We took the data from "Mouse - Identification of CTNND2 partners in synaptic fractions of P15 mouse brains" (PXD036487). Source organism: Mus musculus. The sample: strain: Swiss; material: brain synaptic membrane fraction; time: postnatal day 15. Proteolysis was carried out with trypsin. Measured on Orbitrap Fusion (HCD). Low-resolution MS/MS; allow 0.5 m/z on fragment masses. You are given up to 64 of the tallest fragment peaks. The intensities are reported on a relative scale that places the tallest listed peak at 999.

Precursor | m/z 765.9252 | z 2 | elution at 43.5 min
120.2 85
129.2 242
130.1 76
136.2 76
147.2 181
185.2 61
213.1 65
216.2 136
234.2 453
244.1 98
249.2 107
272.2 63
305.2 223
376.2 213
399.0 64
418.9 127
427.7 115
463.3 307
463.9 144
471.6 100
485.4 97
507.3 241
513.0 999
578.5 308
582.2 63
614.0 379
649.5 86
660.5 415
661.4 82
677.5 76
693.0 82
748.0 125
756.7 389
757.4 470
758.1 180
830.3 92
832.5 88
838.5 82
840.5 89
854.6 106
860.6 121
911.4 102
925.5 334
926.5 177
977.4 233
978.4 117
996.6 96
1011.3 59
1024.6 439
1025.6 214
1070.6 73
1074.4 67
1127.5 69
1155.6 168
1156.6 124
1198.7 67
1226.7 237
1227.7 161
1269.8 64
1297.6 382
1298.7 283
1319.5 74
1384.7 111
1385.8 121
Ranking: {"RGLNVAATAAVMAASK": "99%"}
Modifications: none
Molecular formula: C64H115N21O20S
Error: +0.7 ppm
Matched intensity: 68%
Bond coverage: 7 of 15
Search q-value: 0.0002
Protein: Receptor expression-enhancing protein 1 (Reep1, Q8BGH4)
Species: Mus musculus
Observed mass: 1529.836 Da
Fragment annotation:
120.2 85 unknown
129.2 242 a1
130.1 76 unknown
136.2 76 unknown
147.2 181 y1
185.2 61 unknown
213.1 65 unknown
216.2 136 y2-18
234.2 453 y2
244.1 98 unknown
249.2 107 unknown
272.2 63 unknown
305.2 223 y3
376.2 213 y4
399.0 64 unknown
418.9 127 unknown
427.7 115 b9(2+)
463.3 307 b10(2+)
463.9 144 unknown
471.6 100 unknown
485.4 97 unknown
507.3 241 y5
513.0 999 b11(2+)
578.5 308 b12(2+)
582.2 63 unknown
614.0 379 b13(2+)
649.5 86 b14(2+)
660.5 415 unknown
661.4 82 unknown
677.5 76 y7
693.0 82 b15(2+)
748.0 125 unknown
756.7 389 unknown
757.4 470 parent-18(2+)
758.1 180 unknown
830.3 92 unknown
832.5 88 y9-17
838.5 82 unknown
840.5 89 unknown
854.6 106 b9
860.6 121 unknown
911.4 102 unknown
925.5 334 b10
926.5 177 b10 M+1
977.4 233 unknown
978.4 117 unknown
996.6 96 a11
1011.3 59 unknown
1024.6 439 b11
1025.6 214 b11 M+1
1070.6 73 unknown
1074.4 67 unknown
1127.5 69 unknown
1155.6 168 b12
1156.6 124 b12 M+1
1198.7 67 a13
1226.7 237 b13
1227.7 161 b13 M+1
1269.8 64 a14
1297.6 382 b14
1298.7 283 b14 M+1
1319.5 74 unknown
1384.7 111 b15
1385.8 121 b15 M+1